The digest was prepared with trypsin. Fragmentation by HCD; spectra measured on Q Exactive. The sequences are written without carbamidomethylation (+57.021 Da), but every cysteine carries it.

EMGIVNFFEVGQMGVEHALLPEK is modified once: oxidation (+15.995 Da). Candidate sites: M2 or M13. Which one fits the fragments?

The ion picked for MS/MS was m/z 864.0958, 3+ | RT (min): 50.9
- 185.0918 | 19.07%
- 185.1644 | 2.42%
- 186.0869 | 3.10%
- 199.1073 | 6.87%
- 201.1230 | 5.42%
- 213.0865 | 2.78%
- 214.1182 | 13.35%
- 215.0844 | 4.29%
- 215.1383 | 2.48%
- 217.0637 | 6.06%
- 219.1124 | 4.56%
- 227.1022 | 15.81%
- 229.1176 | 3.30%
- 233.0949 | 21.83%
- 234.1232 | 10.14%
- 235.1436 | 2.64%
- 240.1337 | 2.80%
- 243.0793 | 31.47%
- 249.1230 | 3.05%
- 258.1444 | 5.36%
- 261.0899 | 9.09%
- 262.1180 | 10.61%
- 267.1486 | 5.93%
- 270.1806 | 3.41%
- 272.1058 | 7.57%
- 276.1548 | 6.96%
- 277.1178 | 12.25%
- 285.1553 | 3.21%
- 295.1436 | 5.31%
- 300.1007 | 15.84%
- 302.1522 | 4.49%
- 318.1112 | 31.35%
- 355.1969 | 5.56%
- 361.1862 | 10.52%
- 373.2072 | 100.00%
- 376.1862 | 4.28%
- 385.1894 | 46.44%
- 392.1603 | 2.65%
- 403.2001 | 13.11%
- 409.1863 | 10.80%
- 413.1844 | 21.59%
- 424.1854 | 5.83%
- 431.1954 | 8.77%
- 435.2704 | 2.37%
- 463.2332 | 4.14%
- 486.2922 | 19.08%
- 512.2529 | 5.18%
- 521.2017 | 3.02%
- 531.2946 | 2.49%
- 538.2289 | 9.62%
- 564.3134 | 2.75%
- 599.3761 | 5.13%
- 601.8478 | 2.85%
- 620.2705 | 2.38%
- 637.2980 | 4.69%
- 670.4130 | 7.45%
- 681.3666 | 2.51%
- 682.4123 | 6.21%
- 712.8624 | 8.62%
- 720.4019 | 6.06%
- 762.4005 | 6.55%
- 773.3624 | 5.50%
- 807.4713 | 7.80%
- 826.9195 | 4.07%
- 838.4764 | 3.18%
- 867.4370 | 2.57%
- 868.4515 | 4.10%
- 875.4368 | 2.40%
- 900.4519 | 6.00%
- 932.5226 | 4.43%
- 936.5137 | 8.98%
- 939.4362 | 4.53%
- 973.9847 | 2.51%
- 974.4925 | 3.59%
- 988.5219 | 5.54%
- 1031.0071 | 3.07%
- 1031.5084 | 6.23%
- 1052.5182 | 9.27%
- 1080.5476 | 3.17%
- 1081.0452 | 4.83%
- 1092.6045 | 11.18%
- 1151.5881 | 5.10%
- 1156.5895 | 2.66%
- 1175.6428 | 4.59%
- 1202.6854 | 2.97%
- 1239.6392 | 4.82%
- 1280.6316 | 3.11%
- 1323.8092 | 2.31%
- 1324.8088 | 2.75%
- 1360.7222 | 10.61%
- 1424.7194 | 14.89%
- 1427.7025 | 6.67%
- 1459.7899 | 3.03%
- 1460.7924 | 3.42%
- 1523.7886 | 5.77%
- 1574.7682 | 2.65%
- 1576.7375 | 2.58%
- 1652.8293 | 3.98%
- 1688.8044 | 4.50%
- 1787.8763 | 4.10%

The site is M13: EMGIVNFFEVGQM[Oxidation]GVEHALLPEK. M13, not M2, is consistent with b2 at 261.0899, b3 at 318.1112 and y13 at 1424.7194.

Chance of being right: 0.99
Peaks accounted for:
  276.1548 y2
  373.2072 y3
  486.2922 y4
  599.3761 y5
  670.4130 y6
  807.4713 y7
  936.5137 y8
  1092.6045 y10
  1239.6392 y11
  1424.7194 y13
  712.8624 y13++
  1523.7886 y14
  762.4005 y14++
  1652.8293 y15
  826.9195 y15++
  900.4519 y16++
  973.9847 y17++
  1031.0071 y18++
  1080.5476 y19++
  261.0899 b2
  318.1112 b3
  431.1954 b4
  258.1444 y2-H2O
  355.1969 y3-H2O
  1175.6428 y11-CH4SO
  1360.7222 y13-CH4SO
  1459.7899 y14-CH4SO
  868.4515 y16-CH4SO++
  1156.5895 y21-H2O++
  243.0793 b2-H2O
  300.1007 b3-H2O
  413.1844 b4-H2O
  512.2529 b5-H2O
  773.3624 b7-H2O
  233.0949 a2
  403.2001 a4
  186.0869 int GQ
  199.1073 int PE-CO
  201.1230 int EV-CO
  214.1182 int VN
  227.1022 int PE
  229.1176 int EV
  234.1232 int NF-CO
  249.1230 int FE-CO
  262.1180 int NF
  267.1486 int FF-CO
  270.1806 int GIV
  277.1178 int FE
  285.1553 int VGQ
  295.1436 int FF
  302.1522 int MGI
  361.1862 int VNF
  376.1862 int FEV
  409.1863 int NFF
  424.1854 int FFE
  435.2704 int HALL
  538.2289 int NFFE
  974.4925 y17++ isotope
  1031.5084 y18++ isotope
  1081.0452 y19++ isotope
  1460.7924 y14-CH4SO isotope